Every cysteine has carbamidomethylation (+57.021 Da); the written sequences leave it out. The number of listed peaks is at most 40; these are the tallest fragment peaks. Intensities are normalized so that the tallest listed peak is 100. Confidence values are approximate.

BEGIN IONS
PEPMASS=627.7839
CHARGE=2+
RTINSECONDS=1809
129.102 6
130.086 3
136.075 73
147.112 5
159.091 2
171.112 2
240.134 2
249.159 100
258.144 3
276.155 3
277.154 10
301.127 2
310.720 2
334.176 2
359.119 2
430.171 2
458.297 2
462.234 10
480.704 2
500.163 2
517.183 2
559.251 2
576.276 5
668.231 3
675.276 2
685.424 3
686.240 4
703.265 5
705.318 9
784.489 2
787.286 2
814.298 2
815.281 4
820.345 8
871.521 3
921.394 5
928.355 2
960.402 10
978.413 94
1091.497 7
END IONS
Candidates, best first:
1. YIGTDENWEK, probability 99%
PTMs: none | Monoisotopic mass: 1253.5564 Da | Explained intensity: 90% | Bonds covered: 9 of 9 | Protein: Threonine--tRNA ligase (thrS, A5FP01) | Location: 432-441 | Stretches of unproven order: none
Interpreted peaks: 147.112 y1 | 276.155 y2 | 462.234 y3 | 576.276 y4 | 705.318 y5 | 820.345 y6 | 921.394 y7 | 978.413 y8 | 1091.497 y9 | 277.154 b2 | 334.176 b3 | 129.102 y1-H2O | 130.086 y1-NH3 | 258.144 y2-H2O | 559.251 y4-NH3 | 960.402 y8-H2O | 480.704 y8-H2O^2 | 249.159 a2 | 171.112 int(IG) | 301.127 int(NW) | 359.119 int(DEN) | 430.171 int(ENW) | 136.075 Y immonium | 159.091 W immonium

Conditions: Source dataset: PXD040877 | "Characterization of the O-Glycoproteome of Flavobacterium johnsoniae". This one is from Flavobacterium johnsoniae UW101. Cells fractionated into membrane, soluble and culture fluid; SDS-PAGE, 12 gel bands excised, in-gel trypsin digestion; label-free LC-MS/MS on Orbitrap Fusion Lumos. The sample: strain: UW101; extract: SDS-PAGE gel bands, trypsin digest. The proteins were cleaved with trypsin. Acquisition was done on Orbitrap Fusion Lumos.